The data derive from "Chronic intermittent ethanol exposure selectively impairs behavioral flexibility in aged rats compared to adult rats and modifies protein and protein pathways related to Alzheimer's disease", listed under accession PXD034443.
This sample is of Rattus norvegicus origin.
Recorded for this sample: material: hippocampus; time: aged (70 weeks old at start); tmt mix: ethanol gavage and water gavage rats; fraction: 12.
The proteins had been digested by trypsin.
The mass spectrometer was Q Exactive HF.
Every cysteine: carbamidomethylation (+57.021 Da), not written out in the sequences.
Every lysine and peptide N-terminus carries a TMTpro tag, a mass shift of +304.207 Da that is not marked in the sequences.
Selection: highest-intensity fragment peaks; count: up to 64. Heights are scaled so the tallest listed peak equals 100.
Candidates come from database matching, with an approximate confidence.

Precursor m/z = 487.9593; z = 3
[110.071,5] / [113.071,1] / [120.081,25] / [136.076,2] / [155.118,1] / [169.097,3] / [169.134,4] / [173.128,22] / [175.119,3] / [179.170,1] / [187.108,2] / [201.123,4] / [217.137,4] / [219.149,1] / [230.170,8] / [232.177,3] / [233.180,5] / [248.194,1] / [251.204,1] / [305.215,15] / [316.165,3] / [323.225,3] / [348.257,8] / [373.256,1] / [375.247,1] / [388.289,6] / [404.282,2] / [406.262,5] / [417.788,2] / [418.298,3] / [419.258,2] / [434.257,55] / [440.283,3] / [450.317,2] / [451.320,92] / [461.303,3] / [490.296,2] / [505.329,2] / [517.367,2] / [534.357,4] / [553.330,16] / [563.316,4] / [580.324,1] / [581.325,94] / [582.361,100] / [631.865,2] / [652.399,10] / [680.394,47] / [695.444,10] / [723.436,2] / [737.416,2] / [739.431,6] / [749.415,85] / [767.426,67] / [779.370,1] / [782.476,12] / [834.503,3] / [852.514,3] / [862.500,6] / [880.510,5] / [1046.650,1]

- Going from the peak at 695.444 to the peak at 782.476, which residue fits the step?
  It works out to 87.032, which fits serine (S) (residue mass 87.032).

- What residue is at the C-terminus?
  It is lysine (K).

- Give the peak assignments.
  451.320 is y1+ +K, 582.361 is y2+ +M, 695.444 is y3+ +I, 782.476 is y4+ +S, 434.257 is b1+ +E, 581.325 is b2+ +F, 680.394 is b3+ +V, 767.426 is b4+ +S, 880.510 is b5+ +I, 563.316 is b2-H2O+, 749.415 is b4-H2O+, 862.500 is b5-H2O+, 406.262 is a1+, 553.330 is a2+, 652.399 is a3+, 739.431 is a4+, 852.514 is a5+, 169.097 is int(VS-H2O), 173.128 is int(SI-CO), 187.108 is int(VS), 201.123 is int(SI), 120.081 is Imm-F, 305.215 is intact tag

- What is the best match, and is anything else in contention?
  EFVSIMK (99%)

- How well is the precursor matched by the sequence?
  Since the calculated m/z is 487.9592, the error works out to +0.2 ppm.

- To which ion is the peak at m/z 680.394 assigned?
  For m/z 680.394, the assignment is b3+: the first 3 residues (EFV), charge 1+.